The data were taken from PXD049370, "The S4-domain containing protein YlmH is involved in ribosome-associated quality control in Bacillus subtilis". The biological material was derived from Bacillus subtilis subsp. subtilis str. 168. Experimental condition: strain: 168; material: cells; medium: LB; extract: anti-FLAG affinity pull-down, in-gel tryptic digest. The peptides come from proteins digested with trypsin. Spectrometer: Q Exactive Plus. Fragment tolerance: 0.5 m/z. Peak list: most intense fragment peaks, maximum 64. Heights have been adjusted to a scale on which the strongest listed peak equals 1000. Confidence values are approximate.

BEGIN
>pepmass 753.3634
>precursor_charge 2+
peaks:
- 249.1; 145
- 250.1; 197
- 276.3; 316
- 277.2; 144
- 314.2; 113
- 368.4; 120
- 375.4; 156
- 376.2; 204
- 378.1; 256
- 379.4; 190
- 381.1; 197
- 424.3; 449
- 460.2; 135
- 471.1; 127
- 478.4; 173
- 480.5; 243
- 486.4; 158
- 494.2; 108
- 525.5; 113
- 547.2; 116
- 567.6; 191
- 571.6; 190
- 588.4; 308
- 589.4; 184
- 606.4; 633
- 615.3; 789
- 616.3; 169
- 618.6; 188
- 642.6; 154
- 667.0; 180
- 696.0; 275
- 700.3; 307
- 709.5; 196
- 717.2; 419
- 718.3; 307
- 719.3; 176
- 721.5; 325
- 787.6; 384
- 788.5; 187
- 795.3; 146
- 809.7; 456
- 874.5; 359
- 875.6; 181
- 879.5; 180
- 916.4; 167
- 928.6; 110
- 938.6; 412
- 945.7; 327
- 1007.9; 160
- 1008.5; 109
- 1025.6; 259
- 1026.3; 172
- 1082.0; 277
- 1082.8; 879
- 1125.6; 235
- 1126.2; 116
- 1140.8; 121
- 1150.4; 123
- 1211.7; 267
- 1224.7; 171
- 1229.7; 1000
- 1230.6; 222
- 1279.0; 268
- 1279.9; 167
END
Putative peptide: YIM(+15.99)GSEVTEVYAK
ID confidence: confident
Elemental formula: C67H104N14O23S
Calculated monoisotopic mass: 1504.7119 Da
Precursor error: +0.2 ppm
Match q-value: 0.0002
Protein match: Uncharacterized oxidoreductase YrbE (yrbE, O05389)
Measured neutral mass: 1504.712 Da
Order not shown by the fragments: Y1-I2, V7-E9, Y11-K13
Interpreted peaks: a2 249.1; y3 381.1; b3 424.3; y4 480.5; y11^2 615.3; y7 809.7; b8-H2O 879.5; y8 938.6; b9-H2O or y9-NH3 1008.5; y9 1025.6; y10 1082.8; b10 1125.6; y11-H2O 1211.7; y11 1229.7; y11+i 1230.6